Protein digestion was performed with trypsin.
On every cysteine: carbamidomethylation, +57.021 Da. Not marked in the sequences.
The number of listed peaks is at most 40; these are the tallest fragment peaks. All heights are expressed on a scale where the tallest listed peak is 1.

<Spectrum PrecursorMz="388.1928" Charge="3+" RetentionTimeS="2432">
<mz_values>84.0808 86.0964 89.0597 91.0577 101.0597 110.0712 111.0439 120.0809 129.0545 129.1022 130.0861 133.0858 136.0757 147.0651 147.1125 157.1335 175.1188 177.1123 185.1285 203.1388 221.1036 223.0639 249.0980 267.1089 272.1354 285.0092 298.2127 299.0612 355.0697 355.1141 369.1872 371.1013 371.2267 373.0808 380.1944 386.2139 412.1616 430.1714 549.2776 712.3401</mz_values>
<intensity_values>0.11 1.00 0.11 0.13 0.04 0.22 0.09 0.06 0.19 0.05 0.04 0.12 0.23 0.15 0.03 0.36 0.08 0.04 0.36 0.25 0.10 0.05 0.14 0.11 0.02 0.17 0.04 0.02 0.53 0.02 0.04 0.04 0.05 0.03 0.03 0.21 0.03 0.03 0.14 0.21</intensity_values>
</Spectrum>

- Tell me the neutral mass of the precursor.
  Multiplying (m/z − 1.00728) by 3 gives a neutral mass of 1161.557 Da.

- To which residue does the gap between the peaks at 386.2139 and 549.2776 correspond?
  The residue matching the gap of 163.0637 is tyrosine (Y), residue mass 163.0633.

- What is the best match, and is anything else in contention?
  {"ALEHYYPNR": "99%"}

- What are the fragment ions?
  y1 +R 175.1188 | y3 +PN 386.2139 | y4 +Y 549.2776 | y5 +Y 712.3401 | b2 +AL 185.1285 | y2-NH3 272.1354 | y3-NH3 369.1872 | a2 157.1335 | int(EH-H2O) 249.0980 | int(EH) 267.1089 | int(LEH) 380.1944 | int(EHY-H2O) 412.1616 | int(EHY) 430.1714 | imm L/I 86.0964 | imm H 110.0712 | imm Y 136.0757

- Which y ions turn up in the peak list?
  y1, y3, y4 and y5.

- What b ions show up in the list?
  b2.

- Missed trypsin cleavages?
  No site was missed.

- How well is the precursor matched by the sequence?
  By calculation the m/z is 388.1928, which means an error of -0.1 ppm.